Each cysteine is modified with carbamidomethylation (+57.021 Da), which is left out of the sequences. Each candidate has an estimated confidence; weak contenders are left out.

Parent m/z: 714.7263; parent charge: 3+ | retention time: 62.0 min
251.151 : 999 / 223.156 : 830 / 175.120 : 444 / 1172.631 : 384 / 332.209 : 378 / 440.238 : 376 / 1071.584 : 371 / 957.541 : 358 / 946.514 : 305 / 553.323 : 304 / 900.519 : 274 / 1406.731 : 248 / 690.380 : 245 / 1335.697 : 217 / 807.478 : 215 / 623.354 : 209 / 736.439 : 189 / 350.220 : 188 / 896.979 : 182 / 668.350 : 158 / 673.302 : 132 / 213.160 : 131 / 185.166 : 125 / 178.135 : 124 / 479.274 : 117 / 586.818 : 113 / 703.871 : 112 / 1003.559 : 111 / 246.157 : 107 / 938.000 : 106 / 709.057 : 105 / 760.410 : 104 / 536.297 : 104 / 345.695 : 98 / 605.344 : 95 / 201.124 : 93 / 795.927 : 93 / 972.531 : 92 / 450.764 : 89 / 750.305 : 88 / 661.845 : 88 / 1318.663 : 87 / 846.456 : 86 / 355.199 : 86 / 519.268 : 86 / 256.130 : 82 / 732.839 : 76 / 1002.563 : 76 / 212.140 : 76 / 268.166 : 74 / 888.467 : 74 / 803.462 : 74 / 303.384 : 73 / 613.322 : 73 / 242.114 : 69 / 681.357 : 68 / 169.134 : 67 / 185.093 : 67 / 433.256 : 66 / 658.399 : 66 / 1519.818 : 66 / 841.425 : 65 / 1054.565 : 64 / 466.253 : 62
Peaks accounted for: 175.120 -> y1+ +R; 246.157 -> y2+ +A; 440.238 -> y4+ +GH; 553.323 -> y5+ +L; 690.380 -> y6+ +H; 345.695 -> y6++; 803.462 -> y7+ +L; 900.519 -> y8+ +P; 450.764 -> y8++; 957.541 -> y9+ +G; 479.274 -> y9++; 1172.631 -> y11+ +TN; 586.818 -> y11++; 1335.697 -> y12+ +Y; 668.350 -> y12++; 1406.731 -> y13+ +A; 703.871 -> y13++; 1519.818 -> y14+ +L; 760.410 -> y14++; 795.927 -> y15++ +A; 846.456 -> y16++ +T; 896.979 -> y17++ +T; 946.514 -> y18++ +V; 251.151 -> b2+ +HL; 350.220 -> b3+ +V; 623.354 -> b6+ +TTA; 736.439 -> b7+ +L; 807.478 -> b8+ +A; 1071.584 -> b10+ +YT; 536.297 -> b10++; 1054.565 -> y10-NH3+; 1318.663 -> y12-NH3+; 888.467 -> y17-NH3++; 938.000 -> y18-NH3++; 332.209 -> b3-H2O+; 433.256 -> b4-H2O+; 605.344 -> b6-H2O+; 613.322 -> b12-NH3++; 661.845 -> b13-NH3++; 223.156 -> a2+; 709.057 -> prec-NH3+++; 185.166 -> LV-CO internal; 201.124 -> VT internal; 213.160 -> LV internal; 268.166 -> GPL internal
Best candidate: HLVTTALAYTNGPLHLGHAR
Probability correct: 99%
Modifications: none; Elemental formula: C96H152N30O26; Calculated monoisotopic mass: 2141.1494 Da; Mass error: +3.6 ppm; Share of listed intensity explained: 85%; Bond coverage: 17 of 19; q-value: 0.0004; Source protein: Methionine--tRNA ligase (metG, Q6M0E5); Measured neutral mass: 2141.157 Da; Order not fixed by the main ion series: H1-L2, G17-H18

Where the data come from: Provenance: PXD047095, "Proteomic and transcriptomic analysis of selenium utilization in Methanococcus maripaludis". Sample source (organism): Methanococcus maripaludis. Conditions of this sample: strain: JJ (DSM 2067); genome: CP026606; material: cells; medium: McSe medium. The proteins were cleaved with trypsin. Instrument and fragmentation method: Q Exactive, HCD.